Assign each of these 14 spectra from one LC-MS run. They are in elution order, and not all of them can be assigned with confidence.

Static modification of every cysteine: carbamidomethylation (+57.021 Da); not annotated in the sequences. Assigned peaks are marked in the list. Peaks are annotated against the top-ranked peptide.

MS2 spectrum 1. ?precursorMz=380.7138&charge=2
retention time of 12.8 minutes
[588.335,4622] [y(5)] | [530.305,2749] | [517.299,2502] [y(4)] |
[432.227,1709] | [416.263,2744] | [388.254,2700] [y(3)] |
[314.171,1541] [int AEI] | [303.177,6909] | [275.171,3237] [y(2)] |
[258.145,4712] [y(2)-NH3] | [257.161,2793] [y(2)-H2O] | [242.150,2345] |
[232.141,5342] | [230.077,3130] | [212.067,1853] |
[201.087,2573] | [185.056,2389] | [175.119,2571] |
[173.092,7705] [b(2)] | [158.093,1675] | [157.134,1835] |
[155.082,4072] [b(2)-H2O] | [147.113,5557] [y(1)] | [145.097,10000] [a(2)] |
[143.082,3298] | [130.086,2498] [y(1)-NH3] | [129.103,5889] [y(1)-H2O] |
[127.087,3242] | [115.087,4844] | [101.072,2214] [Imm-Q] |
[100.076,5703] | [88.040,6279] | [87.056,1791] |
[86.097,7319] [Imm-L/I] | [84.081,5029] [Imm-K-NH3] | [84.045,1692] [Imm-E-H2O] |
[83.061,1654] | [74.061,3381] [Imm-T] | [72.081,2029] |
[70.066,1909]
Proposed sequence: ATAEIQK
Confidence: 0.95

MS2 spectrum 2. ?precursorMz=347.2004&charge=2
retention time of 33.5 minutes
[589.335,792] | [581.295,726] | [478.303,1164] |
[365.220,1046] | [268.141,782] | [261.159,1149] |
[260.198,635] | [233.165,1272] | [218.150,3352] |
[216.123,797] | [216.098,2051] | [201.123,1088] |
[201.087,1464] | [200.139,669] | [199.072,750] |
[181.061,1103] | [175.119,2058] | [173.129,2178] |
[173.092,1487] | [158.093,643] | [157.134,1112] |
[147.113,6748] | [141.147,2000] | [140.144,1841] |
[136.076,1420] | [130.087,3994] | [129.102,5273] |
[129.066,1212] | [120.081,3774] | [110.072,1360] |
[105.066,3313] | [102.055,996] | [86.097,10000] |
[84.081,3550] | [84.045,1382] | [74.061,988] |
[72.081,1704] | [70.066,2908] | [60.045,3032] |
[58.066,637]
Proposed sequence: not identified

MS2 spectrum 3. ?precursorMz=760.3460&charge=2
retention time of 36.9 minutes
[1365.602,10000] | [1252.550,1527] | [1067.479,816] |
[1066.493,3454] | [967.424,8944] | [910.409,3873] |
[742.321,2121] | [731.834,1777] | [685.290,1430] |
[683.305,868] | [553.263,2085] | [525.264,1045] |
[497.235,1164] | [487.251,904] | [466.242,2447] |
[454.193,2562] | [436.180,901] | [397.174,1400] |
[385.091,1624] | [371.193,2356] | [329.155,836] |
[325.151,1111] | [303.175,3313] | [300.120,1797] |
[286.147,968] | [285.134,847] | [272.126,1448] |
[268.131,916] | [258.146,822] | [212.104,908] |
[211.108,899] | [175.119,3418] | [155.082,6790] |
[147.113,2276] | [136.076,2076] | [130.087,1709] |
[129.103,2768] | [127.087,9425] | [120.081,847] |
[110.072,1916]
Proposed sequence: none found

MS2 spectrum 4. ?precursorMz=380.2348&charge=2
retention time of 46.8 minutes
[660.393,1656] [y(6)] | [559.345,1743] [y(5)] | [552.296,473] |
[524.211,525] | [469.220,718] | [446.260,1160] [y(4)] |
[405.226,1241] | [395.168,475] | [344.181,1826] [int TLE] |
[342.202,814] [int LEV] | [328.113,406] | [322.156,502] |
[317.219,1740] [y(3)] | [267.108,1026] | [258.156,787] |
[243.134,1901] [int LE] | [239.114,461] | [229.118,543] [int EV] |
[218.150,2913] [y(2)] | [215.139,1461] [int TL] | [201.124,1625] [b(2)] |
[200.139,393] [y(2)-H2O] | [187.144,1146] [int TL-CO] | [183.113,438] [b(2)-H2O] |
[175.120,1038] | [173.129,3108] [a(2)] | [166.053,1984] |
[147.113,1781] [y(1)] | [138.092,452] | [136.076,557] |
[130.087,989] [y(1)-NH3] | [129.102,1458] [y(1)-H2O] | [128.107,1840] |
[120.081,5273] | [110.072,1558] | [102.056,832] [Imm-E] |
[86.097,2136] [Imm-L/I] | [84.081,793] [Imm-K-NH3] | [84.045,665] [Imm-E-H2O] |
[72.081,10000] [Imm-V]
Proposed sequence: VTLEVAK
Confidence: 0.98

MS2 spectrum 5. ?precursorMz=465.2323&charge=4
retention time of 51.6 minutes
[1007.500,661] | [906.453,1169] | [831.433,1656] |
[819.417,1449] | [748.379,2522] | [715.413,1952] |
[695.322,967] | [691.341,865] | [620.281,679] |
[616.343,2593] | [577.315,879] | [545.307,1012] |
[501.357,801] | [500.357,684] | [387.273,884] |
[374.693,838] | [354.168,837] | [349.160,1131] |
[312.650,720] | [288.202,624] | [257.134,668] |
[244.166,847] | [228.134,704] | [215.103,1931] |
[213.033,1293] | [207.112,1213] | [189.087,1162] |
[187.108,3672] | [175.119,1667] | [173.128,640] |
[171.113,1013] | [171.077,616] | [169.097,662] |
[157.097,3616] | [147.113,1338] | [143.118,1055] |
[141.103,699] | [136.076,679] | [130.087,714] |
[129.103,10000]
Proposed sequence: unidentified

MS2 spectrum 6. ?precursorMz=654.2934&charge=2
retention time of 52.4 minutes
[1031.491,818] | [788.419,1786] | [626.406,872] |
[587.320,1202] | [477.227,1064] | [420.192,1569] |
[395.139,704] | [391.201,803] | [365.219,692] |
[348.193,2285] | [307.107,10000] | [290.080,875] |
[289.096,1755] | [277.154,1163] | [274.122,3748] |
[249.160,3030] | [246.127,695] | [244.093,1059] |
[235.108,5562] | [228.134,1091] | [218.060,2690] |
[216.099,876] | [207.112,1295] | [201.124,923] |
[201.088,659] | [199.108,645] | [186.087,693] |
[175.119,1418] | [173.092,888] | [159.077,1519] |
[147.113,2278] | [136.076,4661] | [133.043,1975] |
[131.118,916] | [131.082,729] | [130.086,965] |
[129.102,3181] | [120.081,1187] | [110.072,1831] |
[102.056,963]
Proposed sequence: no peptide assigned

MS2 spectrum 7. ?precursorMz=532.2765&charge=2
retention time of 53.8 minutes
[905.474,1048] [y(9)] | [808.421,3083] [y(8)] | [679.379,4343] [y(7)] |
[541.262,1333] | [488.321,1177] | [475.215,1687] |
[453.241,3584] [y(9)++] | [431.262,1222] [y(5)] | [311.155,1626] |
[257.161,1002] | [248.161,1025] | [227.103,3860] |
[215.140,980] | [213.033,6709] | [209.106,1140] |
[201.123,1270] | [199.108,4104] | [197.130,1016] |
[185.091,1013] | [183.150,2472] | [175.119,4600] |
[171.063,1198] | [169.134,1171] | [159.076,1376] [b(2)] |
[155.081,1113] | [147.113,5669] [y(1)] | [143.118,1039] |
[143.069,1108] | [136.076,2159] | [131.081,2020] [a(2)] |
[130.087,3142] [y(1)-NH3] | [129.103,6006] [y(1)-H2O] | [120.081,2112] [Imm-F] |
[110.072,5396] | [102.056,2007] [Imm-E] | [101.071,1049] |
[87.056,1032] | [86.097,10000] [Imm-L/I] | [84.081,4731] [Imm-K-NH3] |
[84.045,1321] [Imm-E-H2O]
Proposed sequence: ASPEFTGGGIK
Confidence: 0.95

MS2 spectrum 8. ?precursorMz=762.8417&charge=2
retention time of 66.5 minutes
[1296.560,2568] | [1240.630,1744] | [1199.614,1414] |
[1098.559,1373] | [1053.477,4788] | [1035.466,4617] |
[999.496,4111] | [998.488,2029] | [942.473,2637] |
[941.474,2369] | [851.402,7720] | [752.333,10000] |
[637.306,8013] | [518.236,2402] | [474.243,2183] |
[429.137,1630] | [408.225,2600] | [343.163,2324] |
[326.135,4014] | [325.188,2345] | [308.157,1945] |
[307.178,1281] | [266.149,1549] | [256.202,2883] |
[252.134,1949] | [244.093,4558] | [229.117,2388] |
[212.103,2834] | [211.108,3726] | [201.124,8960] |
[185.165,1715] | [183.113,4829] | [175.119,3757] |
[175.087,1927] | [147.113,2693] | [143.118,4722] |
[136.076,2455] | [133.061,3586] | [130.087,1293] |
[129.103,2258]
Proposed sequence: unknown

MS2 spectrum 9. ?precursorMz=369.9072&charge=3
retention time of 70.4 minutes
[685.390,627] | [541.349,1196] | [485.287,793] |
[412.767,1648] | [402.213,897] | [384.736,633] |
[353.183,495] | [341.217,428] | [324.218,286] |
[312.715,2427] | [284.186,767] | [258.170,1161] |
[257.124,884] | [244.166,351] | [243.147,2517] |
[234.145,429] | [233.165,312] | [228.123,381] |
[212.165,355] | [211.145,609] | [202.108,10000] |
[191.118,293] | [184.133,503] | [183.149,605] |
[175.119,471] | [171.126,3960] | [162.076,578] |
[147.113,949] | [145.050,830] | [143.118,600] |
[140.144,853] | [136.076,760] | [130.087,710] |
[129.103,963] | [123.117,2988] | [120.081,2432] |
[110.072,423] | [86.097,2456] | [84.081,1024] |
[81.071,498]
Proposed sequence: not identified

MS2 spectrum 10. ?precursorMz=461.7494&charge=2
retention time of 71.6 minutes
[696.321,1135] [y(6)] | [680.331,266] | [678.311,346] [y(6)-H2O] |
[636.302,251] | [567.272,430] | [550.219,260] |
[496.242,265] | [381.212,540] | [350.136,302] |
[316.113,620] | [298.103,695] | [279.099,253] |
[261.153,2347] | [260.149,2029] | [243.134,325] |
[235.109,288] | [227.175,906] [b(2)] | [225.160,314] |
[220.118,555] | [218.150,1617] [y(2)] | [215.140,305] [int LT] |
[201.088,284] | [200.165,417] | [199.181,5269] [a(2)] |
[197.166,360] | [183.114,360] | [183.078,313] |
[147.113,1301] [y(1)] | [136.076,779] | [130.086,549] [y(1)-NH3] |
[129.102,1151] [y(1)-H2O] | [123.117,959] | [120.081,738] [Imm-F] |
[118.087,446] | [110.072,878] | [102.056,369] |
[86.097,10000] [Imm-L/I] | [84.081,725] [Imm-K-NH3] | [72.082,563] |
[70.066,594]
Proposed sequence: LLTDFDAK
Confidence: 0.30
Other possibilities: ILEQYEK (prob. 0.10)

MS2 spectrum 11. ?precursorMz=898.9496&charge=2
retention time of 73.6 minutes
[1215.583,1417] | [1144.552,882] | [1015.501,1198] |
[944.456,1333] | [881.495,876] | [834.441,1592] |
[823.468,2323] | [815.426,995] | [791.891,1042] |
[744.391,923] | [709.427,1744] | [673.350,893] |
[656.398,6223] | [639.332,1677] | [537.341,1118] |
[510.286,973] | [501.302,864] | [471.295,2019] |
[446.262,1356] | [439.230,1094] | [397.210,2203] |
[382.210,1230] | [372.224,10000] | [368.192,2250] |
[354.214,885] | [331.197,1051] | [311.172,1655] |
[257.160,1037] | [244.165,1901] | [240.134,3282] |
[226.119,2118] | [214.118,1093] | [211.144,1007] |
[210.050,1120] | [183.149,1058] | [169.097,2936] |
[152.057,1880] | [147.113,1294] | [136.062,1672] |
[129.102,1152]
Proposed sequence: none found

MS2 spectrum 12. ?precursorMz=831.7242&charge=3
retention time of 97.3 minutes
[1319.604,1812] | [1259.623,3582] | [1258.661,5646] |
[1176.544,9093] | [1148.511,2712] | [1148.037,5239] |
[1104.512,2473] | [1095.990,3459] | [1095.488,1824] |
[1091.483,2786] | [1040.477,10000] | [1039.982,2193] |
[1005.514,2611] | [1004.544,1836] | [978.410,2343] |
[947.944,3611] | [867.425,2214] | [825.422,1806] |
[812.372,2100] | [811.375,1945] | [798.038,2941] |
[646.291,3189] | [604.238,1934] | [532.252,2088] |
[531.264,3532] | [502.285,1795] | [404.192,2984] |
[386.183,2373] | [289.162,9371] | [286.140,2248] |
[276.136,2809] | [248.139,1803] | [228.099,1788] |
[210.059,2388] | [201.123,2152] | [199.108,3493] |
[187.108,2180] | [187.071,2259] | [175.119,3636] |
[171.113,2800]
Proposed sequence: no confident match

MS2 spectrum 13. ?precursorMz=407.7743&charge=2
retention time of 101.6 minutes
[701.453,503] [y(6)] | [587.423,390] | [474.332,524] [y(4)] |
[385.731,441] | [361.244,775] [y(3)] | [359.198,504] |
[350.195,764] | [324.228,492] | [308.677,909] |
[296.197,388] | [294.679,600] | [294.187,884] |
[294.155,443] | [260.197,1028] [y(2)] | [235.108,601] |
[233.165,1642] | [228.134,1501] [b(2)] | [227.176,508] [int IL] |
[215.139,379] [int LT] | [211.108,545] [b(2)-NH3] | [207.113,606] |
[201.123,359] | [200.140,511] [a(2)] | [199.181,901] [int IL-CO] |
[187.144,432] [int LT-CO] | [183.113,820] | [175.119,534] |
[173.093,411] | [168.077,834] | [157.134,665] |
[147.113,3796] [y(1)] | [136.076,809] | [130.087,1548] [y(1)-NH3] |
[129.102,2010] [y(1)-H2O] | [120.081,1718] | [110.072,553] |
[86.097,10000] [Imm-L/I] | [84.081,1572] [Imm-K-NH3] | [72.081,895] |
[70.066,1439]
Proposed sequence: LNILTIK
Confidence: 0.95

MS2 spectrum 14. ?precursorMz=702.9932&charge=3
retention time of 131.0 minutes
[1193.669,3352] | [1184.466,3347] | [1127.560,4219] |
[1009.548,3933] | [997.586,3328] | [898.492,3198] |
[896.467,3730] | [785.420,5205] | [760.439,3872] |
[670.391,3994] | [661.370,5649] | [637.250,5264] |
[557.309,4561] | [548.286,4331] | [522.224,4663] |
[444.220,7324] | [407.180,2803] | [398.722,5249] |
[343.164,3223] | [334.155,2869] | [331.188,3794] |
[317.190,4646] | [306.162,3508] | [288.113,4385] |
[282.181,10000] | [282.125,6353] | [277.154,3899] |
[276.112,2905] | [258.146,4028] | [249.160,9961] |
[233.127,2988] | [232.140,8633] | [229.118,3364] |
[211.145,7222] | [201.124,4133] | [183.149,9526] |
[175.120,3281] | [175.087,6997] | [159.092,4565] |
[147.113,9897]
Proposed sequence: none found

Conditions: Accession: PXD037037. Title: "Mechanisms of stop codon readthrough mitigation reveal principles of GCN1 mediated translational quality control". The study covers Caenorhabditis elegans and Homo sapiens. Digestion was done with trypsin. Fragmentation: HCD; instrument: Q Exactive HF.